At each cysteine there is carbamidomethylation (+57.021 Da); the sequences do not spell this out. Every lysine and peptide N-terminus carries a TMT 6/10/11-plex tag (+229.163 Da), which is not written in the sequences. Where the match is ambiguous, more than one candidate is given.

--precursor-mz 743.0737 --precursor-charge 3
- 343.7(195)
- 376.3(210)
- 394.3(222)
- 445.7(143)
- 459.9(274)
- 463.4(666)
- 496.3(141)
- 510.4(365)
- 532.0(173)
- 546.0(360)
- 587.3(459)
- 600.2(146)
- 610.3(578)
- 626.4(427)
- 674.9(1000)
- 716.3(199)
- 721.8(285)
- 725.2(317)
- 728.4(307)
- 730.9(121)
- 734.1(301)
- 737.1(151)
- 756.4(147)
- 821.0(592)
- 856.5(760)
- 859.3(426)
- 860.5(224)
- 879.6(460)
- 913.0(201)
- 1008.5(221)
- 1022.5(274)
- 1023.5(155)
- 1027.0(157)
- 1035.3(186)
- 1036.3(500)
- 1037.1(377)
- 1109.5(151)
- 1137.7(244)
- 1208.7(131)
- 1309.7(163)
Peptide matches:
- KVTMTAEEYEAIVER | very high, 99%
Mods: only the fixed ones | Intensity explained: 55% | Bond coverage: 12 of 14
Marked peaks: 343.7 (b2(2+)), 394.3 (b3(2+)), 459.9 (b4(2+)), 510.4 (b5(2+)), 546.0 (b6(2+)), 587.3 (y5), 610.3 (b7(2+)), 674.9 (b8(2+)), 716.3 (y6), 737.1 (prec-H2O(3+)), 756.4 (b9(2+)), 821.0 (y14(2+) or b10(2+)), 856.5 (b11(2+)), 879.6 (y7), 913.0 (b12(2+)), 1008.5 (y8), 1027.0 (b14(2+)), 1137.7 (y9), 1208.7 (y10), 1309.7 (y11)

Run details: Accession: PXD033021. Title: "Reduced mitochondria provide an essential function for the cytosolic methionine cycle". The sample analysed here came from Paratrimastix pyriformis. Sample details: material: cells; tmt channels: differential centrifugation subcellular fractions (LOPIT). Digestion: trypsin. Instrument: Orbitrap Fusion, CID. The fragment scans are low resolution (about ±0.5 m/z).